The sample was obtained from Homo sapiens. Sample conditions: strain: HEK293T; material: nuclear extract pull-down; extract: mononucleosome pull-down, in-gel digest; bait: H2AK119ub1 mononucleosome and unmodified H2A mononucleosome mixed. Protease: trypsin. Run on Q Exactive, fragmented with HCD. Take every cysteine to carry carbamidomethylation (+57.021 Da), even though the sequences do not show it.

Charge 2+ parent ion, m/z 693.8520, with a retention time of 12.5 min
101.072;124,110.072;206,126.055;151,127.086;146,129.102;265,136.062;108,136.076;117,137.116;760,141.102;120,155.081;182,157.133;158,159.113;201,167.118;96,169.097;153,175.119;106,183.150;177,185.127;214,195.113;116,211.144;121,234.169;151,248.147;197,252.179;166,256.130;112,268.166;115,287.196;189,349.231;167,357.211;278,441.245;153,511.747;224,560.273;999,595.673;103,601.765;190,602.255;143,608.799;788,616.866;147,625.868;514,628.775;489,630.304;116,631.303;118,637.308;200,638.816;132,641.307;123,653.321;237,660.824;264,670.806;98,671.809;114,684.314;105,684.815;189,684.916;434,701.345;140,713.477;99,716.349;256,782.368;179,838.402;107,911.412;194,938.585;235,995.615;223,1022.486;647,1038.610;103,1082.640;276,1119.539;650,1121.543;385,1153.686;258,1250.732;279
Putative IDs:
- LGPPPSHASADATR[Label:13C(6)15N(4)] - very high, 99%
Modifications: a heavy SILAC label on R14; Chemical formula: C52[13C]6H93N15[15N]4O20; Explained intensity: 33%; Cleavages seen: 9 of 13; Taxon: Homo sapiens; Measured neutral mass: 1385.689 Da; Stretches of unproven order: P5-S6, S9-D11, A12-T13
Peak annotations: {"110.07": "immonium H", "167.12": "y1-H2O+", "185.13": "y1+", "268.17": "b3+", "357.21": "y3+", "511.75": "y10++", "560.27": "y11++", "608.80": "y12++", "630.30": "y6+", "637.31": "y13++", "684.31": "y7-NH3+", "701.35": "y7+", "838.40": "y8+", "1022.49": "y10+", "1119.54": "y11+"}